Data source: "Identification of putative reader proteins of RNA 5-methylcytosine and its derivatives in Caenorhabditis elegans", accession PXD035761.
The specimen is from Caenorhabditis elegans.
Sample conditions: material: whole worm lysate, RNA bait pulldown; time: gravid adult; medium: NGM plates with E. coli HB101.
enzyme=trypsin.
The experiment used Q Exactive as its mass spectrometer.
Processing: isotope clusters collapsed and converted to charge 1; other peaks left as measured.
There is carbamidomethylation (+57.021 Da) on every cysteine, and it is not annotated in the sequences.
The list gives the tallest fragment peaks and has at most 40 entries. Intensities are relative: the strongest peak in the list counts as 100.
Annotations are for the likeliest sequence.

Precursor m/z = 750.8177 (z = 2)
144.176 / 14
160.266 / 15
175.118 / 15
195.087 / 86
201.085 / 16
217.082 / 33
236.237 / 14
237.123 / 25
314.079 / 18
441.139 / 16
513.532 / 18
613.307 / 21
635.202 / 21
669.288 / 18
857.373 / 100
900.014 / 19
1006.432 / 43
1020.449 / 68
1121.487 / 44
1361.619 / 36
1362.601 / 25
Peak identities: y1 175.118, y5 613.307, y7 857.373, y8 1020.449, y9 1121.487, b2 217.082
Match: TDYTYEDFFGSR (prob. 0.99)
Modified residues: none | Error: +0.2 ppm | Intensity explained: 42% | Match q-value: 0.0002 | From protein: U3 small nucleolar ribonucleoprotein protein MPP10 (CELE_Y75B8A.7, Q9XW58) | Residues: 236-247 | Species: Caenorhabditis elegans | Order taken from the database: T1-D2, E6-D7, F8-S11